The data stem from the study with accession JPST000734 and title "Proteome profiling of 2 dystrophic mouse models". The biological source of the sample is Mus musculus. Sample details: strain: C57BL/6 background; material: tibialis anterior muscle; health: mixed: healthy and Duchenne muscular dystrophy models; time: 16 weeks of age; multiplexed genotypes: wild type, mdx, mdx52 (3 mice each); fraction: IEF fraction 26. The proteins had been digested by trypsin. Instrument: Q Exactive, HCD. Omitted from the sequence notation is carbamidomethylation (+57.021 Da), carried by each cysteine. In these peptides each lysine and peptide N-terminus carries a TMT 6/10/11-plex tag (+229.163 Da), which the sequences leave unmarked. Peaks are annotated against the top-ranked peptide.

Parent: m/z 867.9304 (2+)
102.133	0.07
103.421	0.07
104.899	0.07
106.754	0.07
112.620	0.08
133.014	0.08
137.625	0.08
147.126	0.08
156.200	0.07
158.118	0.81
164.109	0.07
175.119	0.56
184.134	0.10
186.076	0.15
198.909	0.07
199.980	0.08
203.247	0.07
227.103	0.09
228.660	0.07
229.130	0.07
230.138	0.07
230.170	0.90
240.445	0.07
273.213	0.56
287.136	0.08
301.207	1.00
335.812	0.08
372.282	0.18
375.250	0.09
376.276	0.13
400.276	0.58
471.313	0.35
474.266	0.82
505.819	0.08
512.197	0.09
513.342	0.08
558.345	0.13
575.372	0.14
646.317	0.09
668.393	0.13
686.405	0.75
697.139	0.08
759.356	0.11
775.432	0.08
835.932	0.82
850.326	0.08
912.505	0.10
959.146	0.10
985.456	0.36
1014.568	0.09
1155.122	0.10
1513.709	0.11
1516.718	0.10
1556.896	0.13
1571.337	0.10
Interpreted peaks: 175.119 y1+, 227.103 internal PE, 230.170 cleaved tag, 273.213 a1+, 287.136 y2-NH3+, 301.207 b1+, 372.282 a2+, 400.276 b2+, 471.313 b3+, 474.266 y4+, 558.345 b4+, 668.393 b5-H2O+, 686.405 b5+, 835.932 parent-CH4SO++, 912.505 b7+, 985.456 y9-CH4SO+
Best candidate: AVASQPESM(+15.99)DAVER
ID confidence: confident, 99%
Chemical formula: C68[13C]4H120N19[15N]O27S; Backbone bonds with an ion: 8 of 13; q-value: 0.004; Protein match: 4'-phosphopantetheine phosphatase (Pank4, Q80YV4); Neutral mass: 1733.846 Da